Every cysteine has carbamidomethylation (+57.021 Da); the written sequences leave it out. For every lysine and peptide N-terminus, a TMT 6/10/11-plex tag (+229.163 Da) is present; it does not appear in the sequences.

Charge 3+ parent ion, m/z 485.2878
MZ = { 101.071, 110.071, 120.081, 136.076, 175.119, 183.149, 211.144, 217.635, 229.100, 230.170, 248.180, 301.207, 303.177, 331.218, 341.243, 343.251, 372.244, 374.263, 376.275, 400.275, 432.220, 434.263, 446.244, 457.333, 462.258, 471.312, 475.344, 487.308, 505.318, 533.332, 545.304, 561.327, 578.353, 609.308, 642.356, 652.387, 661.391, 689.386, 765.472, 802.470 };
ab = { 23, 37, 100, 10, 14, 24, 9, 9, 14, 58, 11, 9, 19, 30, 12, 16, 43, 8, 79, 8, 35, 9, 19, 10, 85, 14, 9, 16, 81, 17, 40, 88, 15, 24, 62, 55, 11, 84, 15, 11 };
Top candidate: TMVQLFEK (99%)
Matched intensity: 62%; Cleavages seen: 7 of 7; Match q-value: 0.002; From protein: Signal recognition particle receptor subunit alpha (SRPRA, P08240); Measured neutral mass: 1452.842 Da
Peaks accounted for:
101.071	Imm-Q
120.081	Imm-F
230.170	tag ion
331.218	b1
376.275	y1
434.263	a2
462.258	b2
487.308	y2-H2O
505.318	y2
533.332	a3
561.327	b3
652.387	y3
661.391	a4
689.386	b4
765.472	y4
802.470	b5

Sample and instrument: The sample originates from Homo sapiens. Recorded for this sample: material: esophageal biopsy; multiplexed: Barrett's esophagus, paired adjacent normal and non-Barrett's control biopsies. The peptides result from digestion with trypsin. The experiment used Q Exactive HF-X as its mass spectrometer. Peaks come from MaxQuant's processed lists, in which most multiply charged fragments are given as 1+.